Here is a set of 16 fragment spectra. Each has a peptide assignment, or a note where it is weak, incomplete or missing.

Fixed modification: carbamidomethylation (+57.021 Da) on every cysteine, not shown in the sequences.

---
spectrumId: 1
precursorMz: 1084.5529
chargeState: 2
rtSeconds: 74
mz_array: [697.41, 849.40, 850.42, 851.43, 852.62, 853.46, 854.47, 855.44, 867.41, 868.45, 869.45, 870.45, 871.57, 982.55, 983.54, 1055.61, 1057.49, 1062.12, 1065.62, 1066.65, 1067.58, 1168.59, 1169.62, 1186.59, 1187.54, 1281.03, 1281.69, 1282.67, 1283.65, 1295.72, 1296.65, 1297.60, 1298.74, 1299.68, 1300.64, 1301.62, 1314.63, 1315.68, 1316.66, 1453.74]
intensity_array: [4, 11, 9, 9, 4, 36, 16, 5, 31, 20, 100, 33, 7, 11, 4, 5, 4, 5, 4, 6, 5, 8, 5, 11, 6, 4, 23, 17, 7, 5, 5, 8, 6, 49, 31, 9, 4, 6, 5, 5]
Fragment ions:
| m/z | ion |
|---|---|
| 697.41 | b7-H2O |
| 869.45 | y7 |
| 870.45 | y7 13C |
| 982.55 | y8 |
| 983.54 | y8 13C |
| 1055.61 | b10-H2O |
| 1168.59 | b11-H2O |
| 1186.59 | b11 |
| 1187.54 | b11 13C |
| 1281.69 | b12-H2O |
| 1299.68 | b12 |
| 1300.64 | b12 13C |
| 1453.74 | y12 |
Candidate peptides:
1) SLTEQGVTQEIIP[Oxidation]PYYSVK, 0.20
2) SLTEQGVTQEIIPP[Oxidation]YYSVK, 0.20
3) none of these, 0.60
The doubt is over which residue is modified.
Precursor neutral mass: 2167.091 Da

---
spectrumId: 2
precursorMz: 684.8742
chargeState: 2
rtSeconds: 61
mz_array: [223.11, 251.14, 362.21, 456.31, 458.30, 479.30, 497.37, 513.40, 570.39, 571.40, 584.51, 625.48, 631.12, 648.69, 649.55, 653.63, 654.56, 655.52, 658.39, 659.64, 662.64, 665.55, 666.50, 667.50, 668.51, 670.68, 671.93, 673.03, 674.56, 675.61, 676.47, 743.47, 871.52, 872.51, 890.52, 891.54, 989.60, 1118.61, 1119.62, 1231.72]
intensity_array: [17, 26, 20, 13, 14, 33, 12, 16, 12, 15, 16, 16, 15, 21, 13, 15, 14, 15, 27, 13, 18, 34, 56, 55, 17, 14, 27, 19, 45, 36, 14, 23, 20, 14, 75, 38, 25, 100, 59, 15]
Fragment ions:
| m/z | ion |
|---|---|
| 223.11 | a2 |
| 251.14 | b2 |
| 362.21 | b3-H2O |
| 479.30 | b4 |
| 890.52 | y8 |
| 891.54 | y8 13C |
| 989.60 | y9 |
| 1118.61 | y10 |
| 1119.62 | y10 13C |
| 1231.72 | y11 |
Candidate peptides:
1) HIEVPVE[Methyl]YIAGK, 0.35
2) none of these, 0.65
Precursor neutral mass: 1367.734 Da

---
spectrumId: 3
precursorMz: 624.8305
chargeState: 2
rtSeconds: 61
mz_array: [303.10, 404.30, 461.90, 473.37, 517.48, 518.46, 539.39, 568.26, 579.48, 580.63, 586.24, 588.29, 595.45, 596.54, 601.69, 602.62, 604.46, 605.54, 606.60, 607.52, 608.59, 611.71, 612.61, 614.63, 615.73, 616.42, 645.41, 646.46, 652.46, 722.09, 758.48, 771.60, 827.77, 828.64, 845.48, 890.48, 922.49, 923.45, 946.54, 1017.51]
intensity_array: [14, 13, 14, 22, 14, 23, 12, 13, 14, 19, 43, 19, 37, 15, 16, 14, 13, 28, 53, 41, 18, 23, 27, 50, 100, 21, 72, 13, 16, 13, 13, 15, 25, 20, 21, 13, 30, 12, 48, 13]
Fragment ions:
| m/z | ion |
|---|---|
| 303.10 | b2 |
| 404.30 | b3 |
| 473.37 | y5 or b4-H2O |
| 588.29 | y6 |
| 604.46 | b5 |
| 615.73 | p-H2O(2+) |
| 645.41 | y7 |
| 646.46 | y7 13C |
| 758.48 | y8 |
| 845.48 | y9 |
| 890.48 | a9 |
| 946.54 | y10 |
| 1017.51 | b10 |
Candidate peptides:
1) [Delta:H(2)C(2)]-LYTSLGDAAVGR, 0.45
2) none of these, 0.55
Precursor neutral mass: 1247.646 Da

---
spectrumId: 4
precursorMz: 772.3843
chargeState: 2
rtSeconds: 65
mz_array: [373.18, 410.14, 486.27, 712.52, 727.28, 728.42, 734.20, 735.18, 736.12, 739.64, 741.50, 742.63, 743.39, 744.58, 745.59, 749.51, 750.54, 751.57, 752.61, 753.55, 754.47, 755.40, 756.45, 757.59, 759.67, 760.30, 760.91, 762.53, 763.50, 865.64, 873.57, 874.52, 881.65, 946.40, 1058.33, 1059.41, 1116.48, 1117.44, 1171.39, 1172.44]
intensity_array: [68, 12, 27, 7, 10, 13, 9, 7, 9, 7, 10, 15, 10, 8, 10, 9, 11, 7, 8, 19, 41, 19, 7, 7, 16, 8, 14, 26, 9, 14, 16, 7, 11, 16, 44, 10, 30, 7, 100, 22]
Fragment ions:
| m/z | ion |
|---|---|
| 373.18 | y3 |
| 410.14 | b5-H2O |
| 486.27 | y4 |
| 946.40 | y8 |
| 1058.33 | b11 |
| 1116.48 | y10 |
| 1117.44 | y10 13C |
| 1171.39 | b12 |
| 1172.44 | b12 13C |
Candidate peptides:
1) [Delta:H(2)C(2)]-SGASVGIDDMVIPEK, 0.35
2) none of these, 0.65
Precursor neutral mass: 1542.754 Da

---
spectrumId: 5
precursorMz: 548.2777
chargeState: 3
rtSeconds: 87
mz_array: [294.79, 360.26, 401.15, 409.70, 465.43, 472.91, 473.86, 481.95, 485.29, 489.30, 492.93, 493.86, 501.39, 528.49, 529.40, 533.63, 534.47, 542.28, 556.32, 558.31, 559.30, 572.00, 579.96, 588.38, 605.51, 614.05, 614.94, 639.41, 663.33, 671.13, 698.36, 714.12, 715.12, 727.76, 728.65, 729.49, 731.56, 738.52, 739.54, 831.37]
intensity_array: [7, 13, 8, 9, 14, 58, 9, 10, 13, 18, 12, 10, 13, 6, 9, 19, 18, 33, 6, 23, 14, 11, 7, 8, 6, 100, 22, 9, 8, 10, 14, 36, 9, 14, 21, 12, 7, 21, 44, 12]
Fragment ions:
| m/z | ion |
|---|---|
| 401.15 | b4 |
| 472.91 | b9(2+) |
| 485.29 | y3 |
| 492.93 | b10-H2O(2+) |
| 542.28 | y4 |
| 579.96 | b12(2+) |
| 698.36 | y6 |
| 739.54 | b14(2+) |
Candidate peptides:
1) SVDVGTW[Oxidation]IAGVGYRF, 0.30
2) none of these, 0.70
Precursor neutral mass: 1641.811 Da

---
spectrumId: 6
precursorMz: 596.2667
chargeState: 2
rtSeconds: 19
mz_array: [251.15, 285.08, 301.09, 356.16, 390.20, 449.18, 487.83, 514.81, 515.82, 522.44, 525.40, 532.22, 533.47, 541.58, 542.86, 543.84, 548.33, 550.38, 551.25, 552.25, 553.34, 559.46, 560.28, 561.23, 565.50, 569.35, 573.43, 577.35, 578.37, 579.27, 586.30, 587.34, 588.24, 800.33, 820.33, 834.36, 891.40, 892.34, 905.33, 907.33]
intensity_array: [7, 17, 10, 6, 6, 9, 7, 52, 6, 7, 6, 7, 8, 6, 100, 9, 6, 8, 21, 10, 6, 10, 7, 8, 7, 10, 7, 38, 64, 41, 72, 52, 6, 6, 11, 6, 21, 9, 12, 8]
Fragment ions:
| m/z | ion |
|---|---|
| 301.09 | b2 |
| 449.18 | y4 |
| 548.33 | y5 |
| 800.33 | b8 |
| 820.33 | y8 |
| 891.40 | y9 |
| 892.34 | y9 13C |
Candidate peptides:
1) FH[Oxidation]AGTNVGCGR, 0.35
2) none of these, 0.65
Precursor neutral mass: 1190.519 Da

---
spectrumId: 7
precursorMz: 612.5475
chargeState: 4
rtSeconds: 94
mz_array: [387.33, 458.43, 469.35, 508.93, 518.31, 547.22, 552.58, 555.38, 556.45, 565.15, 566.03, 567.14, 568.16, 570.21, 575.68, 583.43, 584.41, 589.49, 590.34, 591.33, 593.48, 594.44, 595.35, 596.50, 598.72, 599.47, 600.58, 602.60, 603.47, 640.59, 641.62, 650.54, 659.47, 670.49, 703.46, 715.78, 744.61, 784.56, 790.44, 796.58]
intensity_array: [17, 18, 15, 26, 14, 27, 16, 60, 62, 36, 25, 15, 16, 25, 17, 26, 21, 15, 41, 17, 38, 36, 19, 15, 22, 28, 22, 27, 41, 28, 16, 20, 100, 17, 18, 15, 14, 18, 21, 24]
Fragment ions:
| m/z | ion |
|---|---|
| 590.34 | y5 |
| 591.33 | y5 13C |
| 659.47 | y13(2+) |
| 670.49 | b7 |
| 703.46 | y6 |
| 790.44 | y7 |
Candidate peptides:
1) DPASLDAMNTLLTNAGASLNEAEK via the M+1 peak, 0.85
2) none of these, 0.15
Mods: none
Calculated mass: 2445.1693 Da
Backbone bonds with an ion: 5 of 23
Precursor neutral mass: 2446.161 Da (M+1 peak)

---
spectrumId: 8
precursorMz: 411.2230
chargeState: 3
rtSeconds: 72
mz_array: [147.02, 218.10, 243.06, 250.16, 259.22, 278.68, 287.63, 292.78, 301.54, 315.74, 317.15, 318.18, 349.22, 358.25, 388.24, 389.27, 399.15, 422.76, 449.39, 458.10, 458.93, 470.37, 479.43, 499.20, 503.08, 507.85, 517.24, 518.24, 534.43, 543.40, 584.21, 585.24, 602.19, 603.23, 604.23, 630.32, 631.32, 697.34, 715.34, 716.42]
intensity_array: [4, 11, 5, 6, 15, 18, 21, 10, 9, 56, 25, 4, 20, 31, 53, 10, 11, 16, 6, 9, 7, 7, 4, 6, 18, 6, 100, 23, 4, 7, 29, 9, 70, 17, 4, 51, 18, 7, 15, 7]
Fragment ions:
| m/z | ion |
|---|---|
| 147.02 | y1 |
| 218.10 | y2 |
| 250.16 | y5-H2O(2+) |
| 259.22 | y5(2+) |
| 292.78 | b5-H2O(2+) |
| 301.54 | b5(2+) |
| 315.74 | y6(2+) |
| 317.15 | y3 |
| 349.22 | b6-H2O(2+) |
| 358.25 | b6(2+) |
| 388.24 | y4 |
| 389.27 | y4 13C |
| 422.76 | b7(2+) |
| 449.39 | b8-H2O(2+) |
| 458.10 | b8(2+) |
| 470.37 | y9(2+) |
| 503.08 | b4 |
| 507.85 | b9(2+) |
| 517.24 | y5 |
| 518.24 | y5 13C |
| 534.43 | b10-H2O(2+) |
| 584.21 | b5-H2O |
| 585.24 | b5-H2O 13C |
| 602.19 | b5 |
| 603.23 | b5 13C |
| 630.32 | y6 |
| 631.32 | y6 13C |
| 697.34 | b6-H2O |
| 715.34 | b6 |
| 716.42 | b6 13C |
Candidate peptides:
1) EM[Dioxidation]LPVLEAVAK, 0.85
2) none of these, 0.15
Mods: dioxidation on M2
Calculated mass: 1230.6530 Da
Backbone bonds with an ion: 8 of 10
Precursor neutral mass: 1230.647 Da

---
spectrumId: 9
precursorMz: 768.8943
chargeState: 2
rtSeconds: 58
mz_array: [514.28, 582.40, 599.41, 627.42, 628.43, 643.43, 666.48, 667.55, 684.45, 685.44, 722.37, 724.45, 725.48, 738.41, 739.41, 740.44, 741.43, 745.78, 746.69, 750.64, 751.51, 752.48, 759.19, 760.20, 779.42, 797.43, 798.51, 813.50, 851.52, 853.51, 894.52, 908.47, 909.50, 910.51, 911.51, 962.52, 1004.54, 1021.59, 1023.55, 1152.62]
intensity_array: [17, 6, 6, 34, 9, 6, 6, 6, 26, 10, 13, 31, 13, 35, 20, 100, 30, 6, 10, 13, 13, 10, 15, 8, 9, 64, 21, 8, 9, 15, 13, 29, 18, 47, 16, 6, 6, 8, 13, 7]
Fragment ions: no ion series assigned
Candidate peptides: no confident match
Precursor neutral mass: 1535.774 Da

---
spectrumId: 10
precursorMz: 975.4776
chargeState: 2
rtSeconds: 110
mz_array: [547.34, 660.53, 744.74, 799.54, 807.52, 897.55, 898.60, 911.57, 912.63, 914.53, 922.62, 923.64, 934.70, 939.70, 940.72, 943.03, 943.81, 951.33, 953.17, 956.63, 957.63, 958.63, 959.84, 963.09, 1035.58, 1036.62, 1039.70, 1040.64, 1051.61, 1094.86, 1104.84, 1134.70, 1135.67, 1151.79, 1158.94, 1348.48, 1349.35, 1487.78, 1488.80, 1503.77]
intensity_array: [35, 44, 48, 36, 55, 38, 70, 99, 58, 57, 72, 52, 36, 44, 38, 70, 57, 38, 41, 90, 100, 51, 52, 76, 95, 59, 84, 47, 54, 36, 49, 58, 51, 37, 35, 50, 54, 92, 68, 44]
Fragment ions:
| m/z | ion |
|---|---|
| 547.34 | y5 |
| 660.53 | y6 |
| 744.74 | y13(2+) |
| 807.52 | y7 |
| 914.53 | b8 |
| 922.62 | y8 |
| 923.64 | y8 13C |
| 1035.58 | y9 |
| 1036.62 | y9 13C |
| 1134.70 | y10 |
| 1135.67 | y10 13C |
| 1487.78 | y13 |
| 1488.80 | y13 13C |
| 1503.77 | b13 |
Candidate peptides:
1) M[Oxidation]AENPQQVLDFLTDLAK via the M+1 peak, 0.25
2) M[Oxidation]AENPQ[Deamidated]QVLDFLTDLAK, 0.25
3) M[Oxidation]AENPQQ[Deamidated]VLDFLTDLAK, 0.20
4) M[Oxidation]AEN[Deamidated]PQQVLDFLTDLAK, 0.15
5) none of these, 0.15
Precursor neutral mass: 1948.941 Da (M+1 peak)

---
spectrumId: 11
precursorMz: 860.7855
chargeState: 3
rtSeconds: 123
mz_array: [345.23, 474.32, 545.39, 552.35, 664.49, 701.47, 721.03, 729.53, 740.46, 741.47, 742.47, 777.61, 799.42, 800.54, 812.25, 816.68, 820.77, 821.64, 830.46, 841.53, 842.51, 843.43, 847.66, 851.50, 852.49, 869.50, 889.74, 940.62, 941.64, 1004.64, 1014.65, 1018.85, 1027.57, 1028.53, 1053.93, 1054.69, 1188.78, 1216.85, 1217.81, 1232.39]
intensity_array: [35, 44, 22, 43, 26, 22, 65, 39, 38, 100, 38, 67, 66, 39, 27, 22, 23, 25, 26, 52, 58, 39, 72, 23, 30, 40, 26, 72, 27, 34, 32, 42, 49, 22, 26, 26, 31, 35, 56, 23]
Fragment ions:
| m/z | ion |
|---|---|
| 345.23 | y3 |
| 474.32 | y4 |
| 545.39 | y5 |
| 664.49 | b12(2+) |
| 721.03 | b13(2+) |
| 741.47 | y7 |
| 742.47 | y7 13C |
| 777.61 | b14(2+) |
| 799.42 | b6 |
| 800.54 | b6 13C |
| 820.77 | b15(2+) |
| 847.66 | b16-H2O(2+) or y17(2+) |
| 851.50 | y8-H2O |
| 852.49 | y8-NH3 |
| 869.50 | y8 |
| 940.62 | y9 |
| 941.64 | y9 13C |
| 1014.65 | b9 |
| 1018.85 | b19(2+) |
| 1027.57 | y10 |
| 1028.53 | y10 13C |
| 1053.93 | b20(2+) |
| 1217.81 | b23(2+) |
Candidate peptides:
1) QWWQAVSGALAELLSAQPVAQ[Deamidated]PTK, 0.85
2) none of these, 0.15
Mods: deamidation on Q21
Calculated mass: 2579.3384 Da
Backbone bonds with an ion: 12 of 23
Precursor neutral mass: 2579.335 Da

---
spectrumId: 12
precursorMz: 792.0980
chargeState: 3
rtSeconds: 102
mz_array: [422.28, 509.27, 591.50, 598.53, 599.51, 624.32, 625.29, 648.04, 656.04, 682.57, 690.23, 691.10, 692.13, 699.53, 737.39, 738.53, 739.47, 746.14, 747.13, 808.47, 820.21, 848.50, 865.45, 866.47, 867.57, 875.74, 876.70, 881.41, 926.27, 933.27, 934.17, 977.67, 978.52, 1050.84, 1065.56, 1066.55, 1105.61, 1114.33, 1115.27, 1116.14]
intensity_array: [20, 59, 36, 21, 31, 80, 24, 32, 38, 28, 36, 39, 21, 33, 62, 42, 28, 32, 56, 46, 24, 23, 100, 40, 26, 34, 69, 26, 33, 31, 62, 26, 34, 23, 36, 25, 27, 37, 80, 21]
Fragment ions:
| m/z | ion |
|---|---|
| 422.28 | y3 |
| 509.27 | y4 |
| 624.32 | y5 |
| 625.29 | y5 13C |
| 737.39 | y6 |
| 848.50 | y7-NH3 |
| 865.45 | y7 |
| 866.47 | y7 13C |
| 881.41 | y15-H2O(2+) |
| 978.52 | y8 |
| 1050.84 | b18(2+) |
| 1065.56 | y9 |
| 1105.61 | b19-H2O(2+) |
Candidate peptides:
1) RPQ[Deamidated]VLDIPYLLSIQLDSFQK, 0.55
2) RPQVLDIPYLLSIQLDSFQK via the M+1 peak, 0.25
3) R[Deamidated]PQVLDIPYLLSIQLDSFQK, 0.05
4) none of these, 0.15
Precursor neutral mass: 2373.272 Da

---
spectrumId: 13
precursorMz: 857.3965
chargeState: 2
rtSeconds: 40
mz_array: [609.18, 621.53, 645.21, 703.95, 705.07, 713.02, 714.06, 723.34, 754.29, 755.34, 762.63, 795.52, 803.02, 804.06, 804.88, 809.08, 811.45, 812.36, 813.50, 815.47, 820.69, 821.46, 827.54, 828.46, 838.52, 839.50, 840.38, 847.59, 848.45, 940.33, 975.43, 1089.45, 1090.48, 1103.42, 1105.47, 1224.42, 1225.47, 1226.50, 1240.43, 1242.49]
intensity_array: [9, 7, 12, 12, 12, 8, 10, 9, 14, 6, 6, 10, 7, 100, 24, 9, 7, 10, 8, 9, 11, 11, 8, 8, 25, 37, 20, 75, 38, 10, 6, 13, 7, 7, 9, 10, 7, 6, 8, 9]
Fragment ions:
| m/z | ion |
|---|---|
| 645.21 | y5 |
| 714.06 | y12(2+) |
| 815.47 | y7 |
| 975.43 | y8 |
| 1089.45 | y9 |
| 1090.48 | y9 13C |
| 1224.42 | y10-H2O |
| 1242.49 | y10 |
Candidate peptides:
1) ATDIAH[Oxidation]NCGLQQVDR, 0.70
2) none of these, 0.30
Precursor neutral mass: 1712.778 Da

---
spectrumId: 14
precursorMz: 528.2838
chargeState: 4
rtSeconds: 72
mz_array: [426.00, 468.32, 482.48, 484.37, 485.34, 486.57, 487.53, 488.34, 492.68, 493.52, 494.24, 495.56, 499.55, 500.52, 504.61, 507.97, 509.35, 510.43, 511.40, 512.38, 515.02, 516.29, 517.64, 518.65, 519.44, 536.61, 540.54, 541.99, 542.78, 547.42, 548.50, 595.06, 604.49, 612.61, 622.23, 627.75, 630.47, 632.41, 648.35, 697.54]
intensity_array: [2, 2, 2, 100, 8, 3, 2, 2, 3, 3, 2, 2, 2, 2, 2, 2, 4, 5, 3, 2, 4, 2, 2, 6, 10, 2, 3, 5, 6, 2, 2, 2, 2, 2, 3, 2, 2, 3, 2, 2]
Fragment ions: no ion series assigned
Candidate peptides: no confident match
Precursor neutral mass: 2109.106 Da

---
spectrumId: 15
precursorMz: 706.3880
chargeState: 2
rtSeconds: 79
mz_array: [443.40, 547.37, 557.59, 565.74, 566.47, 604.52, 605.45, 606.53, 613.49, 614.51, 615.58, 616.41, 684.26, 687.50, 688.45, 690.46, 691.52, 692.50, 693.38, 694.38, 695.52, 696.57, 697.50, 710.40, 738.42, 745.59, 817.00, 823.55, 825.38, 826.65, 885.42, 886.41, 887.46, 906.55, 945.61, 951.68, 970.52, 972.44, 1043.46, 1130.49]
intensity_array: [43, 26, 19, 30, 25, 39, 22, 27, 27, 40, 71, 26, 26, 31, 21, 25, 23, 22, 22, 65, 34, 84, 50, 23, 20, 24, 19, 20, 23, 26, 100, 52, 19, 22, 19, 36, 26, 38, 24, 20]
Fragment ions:
| m/z | ion |
|---|---|
| 614.51 | y10(2+) |
| 684.26 | b7-H2O |
| 693.38 | y5-NH3 |
| 710.40 | y5 |
| 825.38 | y6 |
| 972.44 | y7 |
| 1043.46 | y8 |
Candidate peptides:
1) ALLAAFDFP[Oxidation]FRK, 0.55
2) none of these, 0.45
Precursor neutral mass: 1410.761 Da

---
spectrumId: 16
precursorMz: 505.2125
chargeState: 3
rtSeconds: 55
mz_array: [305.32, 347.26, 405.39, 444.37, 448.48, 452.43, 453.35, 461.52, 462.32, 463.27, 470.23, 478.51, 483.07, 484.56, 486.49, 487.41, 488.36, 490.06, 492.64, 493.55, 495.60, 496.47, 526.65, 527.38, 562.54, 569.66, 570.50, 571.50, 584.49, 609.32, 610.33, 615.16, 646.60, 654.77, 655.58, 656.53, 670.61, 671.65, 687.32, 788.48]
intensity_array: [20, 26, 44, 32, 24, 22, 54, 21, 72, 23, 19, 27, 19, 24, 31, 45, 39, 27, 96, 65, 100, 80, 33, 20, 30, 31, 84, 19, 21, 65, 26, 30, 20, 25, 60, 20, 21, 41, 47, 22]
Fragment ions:
| m/z | ion |
|---|---|
| 305.32 | y5(2+) |
| 347.26 | y3 |
| 453.35 | b7(2+) |
| 462.32 | y4 |
| 463.27 | y4 13C |
| 526.65 | b8(2+) |
| 584.49 | b9(2+) |
| 609.32 | y5 |
| 610.33 | y5 13C |
| 670.61 | b11(2+) |
| 687.32 | b6 |
Candidate peptides:
1) ADHDTFW[Dioxidation]FDATR, 0.90
Mods: dioxidation on W7
Calculated mass: 1512.6270 Da
Backbone bonds with an ion: 5 of 11
Precursor neutral mass: 1512.616 Da

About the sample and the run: The proteins underwent trypsin digestion. Mass spectrometer used: LTQ Orbitrap Velos. The fragment scans are low resolution (about ±0.5 m/z).